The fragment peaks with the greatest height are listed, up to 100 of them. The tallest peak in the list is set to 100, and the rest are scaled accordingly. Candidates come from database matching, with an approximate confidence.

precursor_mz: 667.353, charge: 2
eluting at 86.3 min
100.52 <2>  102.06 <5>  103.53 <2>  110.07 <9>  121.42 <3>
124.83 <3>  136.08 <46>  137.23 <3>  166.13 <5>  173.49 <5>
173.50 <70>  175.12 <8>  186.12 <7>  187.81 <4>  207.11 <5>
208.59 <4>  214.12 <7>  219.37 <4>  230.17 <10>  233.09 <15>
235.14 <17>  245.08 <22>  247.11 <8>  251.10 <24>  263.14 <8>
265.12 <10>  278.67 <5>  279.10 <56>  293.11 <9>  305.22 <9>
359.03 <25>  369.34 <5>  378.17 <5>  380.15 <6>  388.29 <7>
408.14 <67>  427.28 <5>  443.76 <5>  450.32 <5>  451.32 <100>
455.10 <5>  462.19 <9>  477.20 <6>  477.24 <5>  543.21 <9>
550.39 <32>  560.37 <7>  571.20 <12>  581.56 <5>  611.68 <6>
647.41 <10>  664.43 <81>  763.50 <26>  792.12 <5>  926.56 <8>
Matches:
- YDEYVNVK[+304.2071] (99%)
Modifications: a TMTpro tag on K8
Calculated monoisotopic mass: 1332.6886 Da
Share of listed intensity explained: 68%
Backbone bonds with an ion: 6 of 7
Protein match: Programmed cell death 6-interacting protein (Pdcd6ip, Q9WU78)
Observed mass: 1332.691 Da
Order not shown by the fragments: Y1-D2
Peak annotations:
ion	m/z
y1	451.32
y2	550.39
y3	664.43
y4	763.50
y5	926.56
b2	279.10
b3	408.14
b4	571.20
y3-NH3	647.41
a2	251.10
a3	380.15
a4	543.21
int. VN-CO	186.12
int. VN	214.12
int. YV-CO	235.14
int. DE	245.08
int. YV	263.14
int. EY-CO	265.12
int. EY	293.11
imm. E	102.06
imm. Y	136.08
cleaved tag	305.22

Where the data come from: The sample is from Mus musculus. The protease used was trypsin. Acquisition: HCD on Orbitrap Fusion.